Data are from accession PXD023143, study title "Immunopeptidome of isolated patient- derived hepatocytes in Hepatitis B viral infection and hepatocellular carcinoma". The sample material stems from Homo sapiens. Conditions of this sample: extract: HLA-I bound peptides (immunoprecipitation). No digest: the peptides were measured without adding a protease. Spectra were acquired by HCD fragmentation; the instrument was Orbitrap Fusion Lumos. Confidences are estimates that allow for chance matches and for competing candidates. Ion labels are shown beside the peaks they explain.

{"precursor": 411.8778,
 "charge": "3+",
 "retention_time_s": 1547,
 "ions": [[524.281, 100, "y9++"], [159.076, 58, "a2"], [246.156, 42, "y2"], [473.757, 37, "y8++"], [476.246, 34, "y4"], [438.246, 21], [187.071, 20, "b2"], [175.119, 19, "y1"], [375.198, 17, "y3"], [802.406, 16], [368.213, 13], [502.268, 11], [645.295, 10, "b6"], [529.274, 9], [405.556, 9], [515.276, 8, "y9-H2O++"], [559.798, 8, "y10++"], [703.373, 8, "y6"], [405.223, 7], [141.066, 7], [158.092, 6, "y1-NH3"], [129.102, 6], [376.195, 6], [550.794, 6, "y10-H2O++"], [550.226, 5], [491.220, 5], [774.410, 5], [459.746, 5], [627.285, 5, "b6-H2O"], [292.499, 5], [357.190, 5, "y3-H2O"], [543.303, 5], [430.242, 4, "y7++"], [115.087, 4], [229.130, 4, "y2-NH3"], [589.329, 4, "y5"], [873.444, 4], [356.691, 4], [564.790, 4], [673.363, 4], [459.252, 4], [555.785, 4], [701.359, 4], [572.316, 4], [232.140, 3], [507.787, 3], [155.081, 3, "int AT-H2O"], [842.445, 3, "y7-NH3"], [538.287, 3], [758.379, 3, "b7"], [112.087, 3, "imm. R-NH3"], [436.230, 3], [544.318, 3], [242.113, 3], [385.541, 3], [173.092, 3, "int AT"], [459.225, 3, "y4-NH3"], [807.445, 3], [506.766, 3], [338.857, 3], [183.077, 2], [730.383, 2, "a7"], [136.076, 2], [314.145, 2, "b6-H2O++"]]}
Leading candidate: DATSRNITEAR (0.99)
Formula: C48H84N18O20; Intensity explained: 67%; Bonds covered: 10 of 10; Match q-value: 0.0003; Taxon: Homo sapiens; Order not shown by the fragments: none